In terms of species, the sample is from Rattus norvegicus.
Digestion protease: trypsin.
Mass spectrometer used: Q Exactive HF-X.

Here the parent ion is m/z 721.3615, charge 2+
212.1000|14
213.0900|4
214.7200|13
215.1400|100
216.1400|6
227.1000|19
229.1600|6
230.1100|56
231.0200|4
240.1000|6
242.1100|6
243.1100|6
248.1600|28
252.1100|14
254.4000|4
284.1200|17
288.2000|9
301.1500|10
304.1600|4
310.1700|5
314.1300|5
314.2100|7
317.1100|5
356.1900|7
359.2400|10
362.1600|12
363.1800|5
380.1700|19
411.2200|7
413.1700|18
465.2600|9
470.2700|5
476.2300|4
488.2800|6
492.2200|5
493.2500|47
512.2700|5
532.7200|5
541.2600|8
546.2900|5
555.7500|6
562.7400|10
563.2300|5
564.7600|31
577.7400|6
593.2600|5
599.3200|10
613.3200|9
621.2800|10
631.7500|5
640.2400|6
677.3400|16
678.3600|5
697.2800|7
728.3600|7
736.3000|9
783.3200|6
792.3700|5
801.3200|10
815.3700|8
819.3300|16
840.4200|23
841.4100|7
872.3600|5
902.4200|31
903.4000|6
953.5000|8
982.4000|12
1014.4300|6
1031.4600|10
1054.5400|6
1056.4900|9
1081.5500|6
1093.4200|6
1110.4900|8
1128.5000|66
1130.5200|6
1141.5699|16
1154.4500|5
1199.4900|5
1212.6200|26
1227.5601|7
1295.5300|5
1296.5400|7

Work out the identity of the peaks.
b2 215.1400 | y2 310.1700 | b3 314.2100 | y3 411.2200 | y4 512.2700 | y10-H2O++ 555.7500 | y10++ 564.7600 | y5 613.3200 | y6 728.3600 | y7 815.3700 | y8 902.4200 | y9-NH3 1014.4300 | y9 1031.4600 | y10-H2O 1110.4900 | y10 1128.5000 | y11 1227.5601

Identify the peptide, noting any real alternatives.
TLVPESSDTTTYK
Confidence: probable

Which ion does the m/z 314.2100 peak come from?
At m/z 314.2100: b3, corresponding to the first 3 residues (TLV), charge 1+.

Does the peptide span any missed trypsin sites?
It has none.

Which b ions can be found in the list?
b2 and b3.